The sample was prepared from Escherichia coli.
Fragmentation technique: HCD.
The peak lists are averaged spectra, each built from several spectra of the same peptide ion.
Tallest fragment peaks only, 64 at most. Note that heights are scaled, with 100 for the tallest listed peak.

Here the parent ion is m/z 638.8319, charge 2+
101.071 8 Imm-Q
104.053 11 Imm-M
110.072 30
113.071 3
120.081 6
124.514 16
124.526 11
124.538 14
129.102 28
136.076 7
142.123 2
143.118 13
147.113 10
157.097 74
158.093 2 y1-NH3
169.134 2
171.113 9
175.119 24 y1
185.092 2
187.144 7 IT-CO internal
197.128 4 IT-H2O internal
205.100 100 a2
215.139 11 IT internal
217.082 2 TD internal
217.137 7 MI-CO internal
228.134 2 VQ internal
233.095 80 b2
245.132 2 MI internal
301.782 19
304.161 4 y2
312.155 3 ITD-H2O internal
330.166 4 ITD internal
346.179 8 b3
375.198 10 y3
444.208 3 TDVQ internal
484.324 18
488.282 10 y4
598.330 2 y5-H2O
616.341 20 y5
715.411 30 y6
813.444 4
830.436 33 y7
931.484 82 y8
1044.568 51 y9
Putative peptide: TMITDVQIAER, probability 99%
PTMs: none | Monoisotopic mass: 1275.6493 Da | Protein: TraT complement resistance protein (traT, P13979) | Location: 166-176 | Protein's organism: Escherichia coli | Order not shown by the fragments: T1-M2